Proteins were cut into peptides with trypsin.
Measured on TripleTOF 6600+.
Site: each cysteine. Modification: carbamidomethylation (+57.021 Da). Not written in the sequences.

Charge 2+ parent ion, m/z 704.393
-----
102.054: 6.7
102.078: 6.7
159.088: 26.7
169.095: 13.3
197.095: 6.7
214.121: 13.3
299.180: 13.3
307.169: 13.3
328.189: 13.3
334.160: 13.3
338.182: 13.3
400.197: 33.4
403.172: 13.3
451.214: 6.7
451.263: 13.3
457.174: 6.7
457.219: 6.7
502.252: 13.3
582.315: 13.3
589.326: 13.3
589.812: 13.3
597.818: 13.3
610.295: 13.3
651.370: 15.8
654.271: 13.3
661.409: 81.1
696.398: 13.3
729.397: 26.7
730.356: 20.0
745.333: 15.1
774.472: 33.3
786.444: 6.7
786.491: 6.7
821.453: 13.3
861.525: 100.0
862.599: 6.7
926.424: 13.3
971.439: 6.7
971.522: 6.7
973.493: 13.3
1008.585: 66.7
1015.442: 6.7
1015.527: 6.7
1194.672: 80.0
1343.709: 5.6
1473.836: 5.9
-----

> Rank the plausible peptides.
VNWFSLPLLYR
Assignment confidence: 0.99
Lower-ranked matches: none close

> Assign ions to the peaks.
861.53  y7
661.41  y5
1194.67  y9
1008.59  y8
400.20  b3
774.47  y6
730.36  b6-NH3
214.12  b2
338.18  y2
451.26  y3
589.33  y9-NH3++
197.10  b2-NH3